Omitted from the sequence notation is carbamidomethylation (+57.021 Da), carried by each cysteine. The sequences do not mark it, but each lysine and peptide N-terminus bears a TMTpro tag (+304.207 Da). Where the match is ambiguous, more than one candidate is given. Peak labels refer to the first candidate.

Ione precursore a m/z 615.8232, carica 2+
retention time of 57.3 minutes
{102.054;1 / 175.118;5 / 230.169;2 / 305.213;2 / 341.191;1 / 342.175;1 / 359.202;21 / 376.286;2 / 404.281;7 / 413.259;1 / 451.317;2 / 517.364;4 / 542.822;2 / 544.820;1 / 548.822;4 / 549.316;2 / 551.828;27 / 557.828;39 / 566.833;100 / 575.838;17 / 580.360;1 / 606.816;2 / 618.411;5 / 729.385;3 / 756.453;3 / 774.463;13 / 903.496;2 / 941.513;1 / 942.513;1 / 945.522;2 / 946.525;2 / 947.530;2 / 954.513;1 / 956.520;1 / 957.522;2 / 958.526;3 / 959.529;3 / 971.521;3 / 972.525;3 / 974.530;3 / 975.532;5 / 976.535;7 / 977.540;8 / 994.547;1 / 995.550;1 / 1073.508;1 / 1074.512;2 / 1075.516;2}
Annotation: 175.118 (y1), 359.202 (y3), 404.281 (b1), 517.364 (b2), 618.411 (b3), 341.191 (y3-H2O), 342.175 (y3-NH3), 729.385 (y7-H3PO4), 774.463 (b5-H3PO4), 376.286 (a1), 566.833 (prec-H3PO4++), 606.816 (prec-H2O++), 305.213 (cleaved tag)
Candidate peptides: {"VLTSS(ph)PSR": "probable", "VLTS(ph)SPSR": "outside chance"}
Positional isomers that this scan does not fully resolve.
Formula: C43[13C]7H89N12[15N]2O19P; Precursor mass error: -1.9 ppm; Share of listed intensity explained: 50%; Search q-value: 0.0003

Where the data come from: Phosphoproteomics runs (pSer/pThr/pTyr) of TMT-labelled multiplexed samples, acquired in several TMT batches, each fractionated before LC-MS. Recorded for this sample: fraction: 1. Digestion was done with trypsin. Fragmentation: HCD.